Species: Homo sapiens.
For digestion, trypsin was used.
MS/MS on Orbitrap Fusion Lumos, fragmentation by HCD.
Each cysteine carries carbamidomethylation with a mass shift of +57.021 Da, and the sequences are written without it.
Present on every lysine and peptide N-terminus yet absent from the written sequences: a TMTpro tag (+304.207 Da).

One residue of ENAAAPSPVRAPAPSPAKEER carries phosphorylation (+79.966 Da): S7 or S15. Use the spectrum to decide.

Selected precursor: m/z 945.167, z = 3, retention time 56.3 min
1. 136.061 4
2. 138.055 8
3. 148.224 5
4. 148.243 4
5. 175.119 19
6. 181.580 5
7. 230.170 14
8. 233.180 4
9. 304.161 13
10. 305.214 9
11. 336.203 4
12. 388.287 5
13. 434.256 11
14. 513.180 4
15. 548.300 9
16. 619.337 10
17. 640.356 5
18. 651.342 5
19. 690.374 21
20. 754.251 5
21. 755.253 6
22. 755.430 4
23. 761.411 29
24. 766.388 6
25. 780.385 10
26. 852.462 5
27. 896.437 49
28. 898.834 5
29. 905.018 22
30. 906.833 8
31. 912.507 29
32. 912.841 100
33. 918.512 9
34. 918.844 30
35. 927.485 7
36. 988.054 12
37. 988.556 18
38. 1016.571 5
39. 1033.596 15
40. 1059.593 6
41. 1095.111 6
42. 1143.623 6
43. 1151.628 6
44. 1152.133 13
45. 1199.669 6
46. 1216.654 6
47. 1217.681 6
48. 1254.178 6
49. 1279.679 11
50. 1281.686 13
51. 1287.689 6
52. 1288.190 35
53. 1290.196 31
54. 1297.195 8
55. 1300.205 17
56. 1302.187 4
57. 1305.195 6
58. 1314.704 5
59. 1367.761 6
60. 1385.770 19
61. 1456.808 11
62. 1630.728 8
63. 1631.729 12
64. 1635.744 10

Putting the modification on S7 matches y14++ at 905.018, y10 at 1385.770 and y11 at 1456.808; putting it on S15 does not. S7 is the modified position, so the peptide reads ENAAAPS[Phospho]PVRAPAPSPAKEER.

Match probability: 0.99
What each peak is: 175.12 y1 | 304.16 y2 | 1033.60 y6 | 1217.68 y8 | 1385.77 y10 | 1456.81 y11 | 905.02 y14++ | 434.26 b1 | 548.30 b2 | 619.34 b3 | 690.37 b4 | 761.41 b5 | 1016.57 y6-NH3 | 1199.67 y8-H2O | 1367.76 y10-H2O | 988.05 y16-H3PO4++ | 1151.63 y20-H3PO4++ | 927.49 b7-H3PO4 | 640.36 b10-H3PO4++ | 912.51 prec-H3PO4+++ | 305.21 intact tag | 988.56 y16-H3PO4++ M+1 | 1152.13 y20-H3PO4++ M+1